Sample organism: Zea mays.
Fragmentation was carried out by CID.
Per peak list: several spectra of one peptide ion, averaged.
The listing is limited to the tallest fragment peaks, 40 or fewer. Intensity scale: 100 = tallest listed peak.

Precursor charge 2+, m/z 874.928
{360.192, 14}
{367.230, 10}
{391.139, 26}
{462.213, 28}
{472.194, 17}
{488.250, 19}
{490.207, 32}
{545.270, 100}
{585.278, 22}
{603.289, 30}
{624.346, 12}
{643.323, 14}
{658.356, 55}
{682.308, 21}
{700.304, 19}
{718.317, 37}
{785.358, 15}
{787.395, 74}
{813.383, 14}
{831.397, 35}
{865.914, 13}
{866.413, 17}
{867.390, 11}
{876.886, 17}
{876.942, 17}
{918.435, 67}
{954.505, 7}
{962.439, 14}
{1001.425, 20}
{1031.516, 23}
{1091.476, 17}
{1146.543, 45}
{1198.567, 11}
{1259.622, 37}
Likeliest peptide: STSDVLDLMEIGQANR (prob. 99%)
Monoisotopic mass: 1747.8411 Da; Intensity explained: 83%; Stretches of unproven order: S1-D4, A14-R16
Annotated peaks:
360.192,y3
391.139,b4
462.213,a5
472.194,b5-H2O
488.250,y4
490.207,b5
545.270,y5
585.278,b6-H2O
603.289,b6
658.356,y6
700.304,b7-H2O
718.317,b7
787.395,y7
813.383,b8-H2O
831.397,b8
865.914,p-H2O(2+)
866.413,p-H2O(2+) 13C
918.435,y8
962.439,b9
1031.516,y9
1091.476,b10
1146.543,y10
1259.622,y11